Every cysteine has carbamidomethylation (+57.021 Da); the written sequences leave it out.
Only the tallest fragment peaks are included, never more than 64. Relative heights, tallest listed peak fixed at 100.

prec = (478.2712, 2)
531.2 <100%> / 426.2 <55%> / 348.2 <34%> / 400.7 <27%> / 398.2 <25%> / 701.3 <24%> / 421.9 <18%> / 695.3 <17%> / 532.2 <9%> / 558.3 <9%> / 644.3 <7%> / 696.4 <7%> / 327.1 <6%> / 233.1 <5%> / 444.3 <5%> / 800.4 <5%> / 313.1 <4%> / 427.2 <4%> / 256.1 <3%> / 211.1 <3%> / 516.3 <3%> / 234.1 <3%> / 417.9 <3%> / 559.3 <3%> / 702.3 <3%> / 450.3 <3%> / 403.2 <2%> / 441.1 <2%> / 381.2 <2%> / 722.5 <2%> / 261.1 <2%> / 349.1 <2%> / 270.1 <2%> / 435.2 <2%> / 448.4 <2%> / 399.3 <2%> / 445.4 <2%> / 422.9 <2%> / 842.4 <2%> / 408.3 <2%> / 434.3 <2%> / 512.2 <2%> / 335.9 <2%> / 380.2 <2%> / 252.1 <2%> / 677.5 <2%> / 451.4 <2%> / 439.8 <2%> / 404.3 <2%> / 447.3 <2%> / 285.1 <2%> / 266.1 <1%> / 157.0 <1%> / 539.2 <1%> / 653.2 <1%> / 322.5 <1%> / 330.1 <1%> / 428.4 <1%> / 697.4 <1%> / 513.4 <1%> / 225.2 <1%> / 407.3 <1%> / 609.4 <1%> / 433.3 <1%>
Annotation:
* 233.1 = a2
* 234.1 = y2
* 261.1 = b2
* 348.2 = y6^2
* 398.2 = b3
* 399.3 = b3+i
* 421.9 = y7^2
* 426.2 = y4-18
* 444.3 = y4
* 445.4 = y4+i
* 558.3 = y5
* 559.3 = y5+i
* 695.3 = y6
* 696.4 = y6+i
* 722.5 = b6
ID: IFHNPISK (prob. 99%)
Mods: none
Monoisotopic mass: 954.5287 Da
Mass error: -0.9 ppm
Share of listed intensity explained: 42%
Protein match: PDxFFG protein (mhp165, Q601N7)
Protein positions: 219-226
Measured neutral mass: 954.528 Da
Order not fixed by the main ion series: P5-I6, S7-K8

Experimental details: The study covers Mesomycoplasma hyopneumoniae 232 and Mycoplasma feriruminatoris. Recorded for this sample: strain: 232; material: cells; medium: Hayflick medium without glucose with 0.5% sodium pyruvate; time: 48 h growth. Digestion of the proteins employed trypsin. Instrument: LTQ Orbitrap Velos (fragmentation by CID). The fragment scans are low resolution (about ±0.5 m/z).